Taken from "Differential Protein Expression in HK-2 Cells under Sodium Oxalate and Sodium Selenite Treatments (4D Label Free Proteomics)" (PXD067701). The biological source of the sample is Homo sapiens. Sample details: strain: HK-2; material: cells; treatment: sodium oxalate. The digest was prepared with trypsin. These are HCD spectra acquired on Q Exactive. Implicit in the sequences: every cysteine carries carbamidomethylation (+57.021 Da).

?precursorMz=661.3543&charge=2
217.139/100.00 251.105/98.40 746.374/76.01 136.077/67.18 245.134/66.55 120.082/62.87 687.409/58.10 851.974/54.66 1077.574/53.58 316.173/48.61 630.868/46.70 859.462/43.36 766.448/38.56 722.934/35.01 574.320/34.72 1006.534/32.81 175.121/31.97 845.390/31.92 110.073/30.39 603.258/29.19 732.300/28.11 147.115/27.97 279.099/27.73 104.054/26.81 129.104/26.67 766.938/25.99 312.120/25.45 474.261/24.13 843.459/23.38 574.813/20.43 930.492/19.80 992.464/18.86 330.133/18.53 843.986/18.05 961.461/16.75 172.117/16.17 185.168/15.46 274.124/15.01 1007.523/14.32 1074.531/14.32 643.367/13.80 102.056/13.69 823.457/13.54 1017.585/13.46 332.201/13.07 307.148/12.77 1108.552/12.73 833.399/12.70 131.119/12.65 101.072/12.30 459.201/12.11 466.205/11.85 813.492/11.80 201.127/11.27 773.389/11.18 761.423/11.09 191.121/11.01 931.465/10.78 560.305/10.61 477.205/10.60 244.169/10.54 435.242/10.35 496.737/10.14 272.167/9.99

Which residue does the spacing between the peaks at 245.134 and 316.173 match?
The distance between the peaks is 71.039, which fits the residue mass of alanine (A), 71.037.

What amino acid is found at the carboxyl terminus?
K, lysine.

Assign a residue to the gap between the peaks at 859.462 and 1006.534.
It works out to 147.072, which fits phenylalanine (F) (residue mass 147.068).

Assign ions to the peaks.
- 147.12: y1
- 560.31: y5
- 746.37: y7
- 859.46: y8
- 1006.53: y9
- 1077.57: y10
- 245.13: b2
- 316.17: b3
- 129.10: y1-H2O
- 217.14: a2
- 332.20: internal-LAF
- 102.06: imm(E)
- 104.05: imm(M)
- 120.08: imm(F)

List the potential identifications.
MLAFLGENAEVK [99%]

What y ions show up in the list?
y1, y5, y7, y8, y9 and y10.